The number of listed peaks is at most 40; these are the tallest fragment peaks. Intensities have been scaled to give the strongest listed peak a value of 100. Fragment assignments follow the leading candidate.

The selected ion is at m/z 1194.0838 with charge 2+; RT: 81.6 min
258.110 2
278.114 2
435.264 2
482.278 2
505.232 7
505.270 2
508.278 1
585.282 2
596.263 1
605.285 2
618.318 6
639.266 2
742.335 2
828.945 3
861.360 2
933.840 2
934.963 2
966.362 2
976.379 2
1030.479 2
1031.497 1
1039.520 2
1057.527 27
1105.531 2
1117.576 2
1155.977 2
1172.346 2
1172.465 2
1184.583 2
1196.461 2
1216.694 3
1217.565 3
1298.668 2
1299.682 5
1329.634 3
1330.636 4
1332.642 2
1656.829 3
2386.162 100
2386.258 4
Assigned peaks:
2386.162,prec+
1057.527,y10+
505.232,y5+
618.318,y6+
1299.682,y12+ M+1
1330.636,b12+ M+1
1329.634,b12+
1656.829,y15+
258.110,b3+
1039.520,y10-H2O+
861.360,b8+
1298.668,y12+
1184.583,prec-H2O++
Candidate: GEALTEEMNIQLPENVIDGSAR picked at isotope +1
Certainty: 75%
Other contenders: GEALTEEMDIQLPENVIDGSAR 15%
Precursor neutral mass: 2386.153 Da (M+1 peak)

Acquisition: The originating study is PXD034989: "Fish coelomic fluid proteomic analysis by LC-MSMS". Digestion of the proteins employed trypsin. The experiment used timsTOF Pro as its mass spectrometer.